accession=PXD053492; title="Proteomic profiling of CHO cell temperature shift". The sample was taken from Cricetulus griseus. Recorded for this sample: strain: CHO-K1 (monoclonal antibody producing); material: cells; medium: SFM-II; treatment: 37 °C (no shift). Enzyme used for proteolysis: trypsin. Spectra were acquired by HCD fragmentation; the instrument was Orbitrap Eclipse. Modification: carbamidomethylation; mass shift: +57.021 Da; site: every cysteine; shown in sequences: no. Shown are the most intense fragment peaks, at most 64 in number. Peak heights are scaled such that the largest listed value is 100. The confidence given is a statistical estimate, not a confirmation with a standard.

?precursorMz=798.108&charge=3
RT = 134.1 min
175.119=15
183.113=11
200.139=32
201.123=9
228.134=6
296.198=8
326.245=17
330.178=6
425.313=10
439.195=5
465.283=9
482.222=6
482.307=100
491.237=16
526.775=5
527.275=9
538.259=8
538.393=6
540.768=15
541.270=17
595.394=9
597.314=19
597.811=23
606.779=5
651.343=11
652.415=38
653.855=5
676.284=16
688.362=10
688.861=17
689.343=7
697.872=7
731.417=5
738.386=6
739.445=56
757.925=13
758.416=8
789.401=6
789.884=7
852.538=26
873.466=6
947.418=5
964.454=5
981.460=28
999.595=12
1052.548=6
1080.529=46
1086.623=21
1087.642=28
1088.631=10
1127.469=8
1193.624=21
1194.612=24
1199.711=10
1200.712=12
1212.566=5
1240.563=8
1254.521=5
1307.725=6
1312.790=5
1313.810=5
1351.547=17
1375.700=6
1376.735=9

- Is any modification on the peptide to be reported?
  No modification to report.

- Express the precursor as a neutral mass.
  2391.302 Da; that is (m/z − 1.00728) times 3.

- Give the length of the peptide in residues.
  The peptide is 22 residues long.

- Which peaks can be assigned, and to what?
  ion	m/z
y1	175.119
y4	482.307
y5	595.394
y6	652.415
y7	739.445
y8	852.538
y9	999.595
y10	1086.623
y11	1199.711
y12	1312.790
b4	439.195
b5	538.259
b6	651.343
b7	738.386
b9	981.460
b9^2	491.237
b10	1080.529
b10^2	540.768
b11	1193.624
b11^2	597.314
b12^2	653.855
y4-NH3	465.283
b9-NH3	964.454
b9-H2O^2	482.222
b13-H2O	1375.700
b13-H2O^2	688.362
b13-NH3^2	688.861
internal IS-H2O	183.113
internal IS	201.123
internal VII	326.245
b10^2 iso1	541.270
b11^2 iso1	597.811
y11 iso1	1200.712

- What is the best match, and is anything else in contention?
  * ETAHVISNEVIISFLSGLPPLR (confidence 0.98)

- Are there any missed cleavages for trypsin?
  None.

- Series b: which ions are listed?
  b4, b5, b6, b7, b9, b10, b11 and b12.

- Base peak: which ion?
  Peak m/z 482.307 -> y4: the last 4 residues (PPLR), charge 1+.

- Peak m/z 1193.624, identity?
  Identity of m/z 1193.624: b11 - the first 11 residues (ETAHVISNEVI), charge 1+.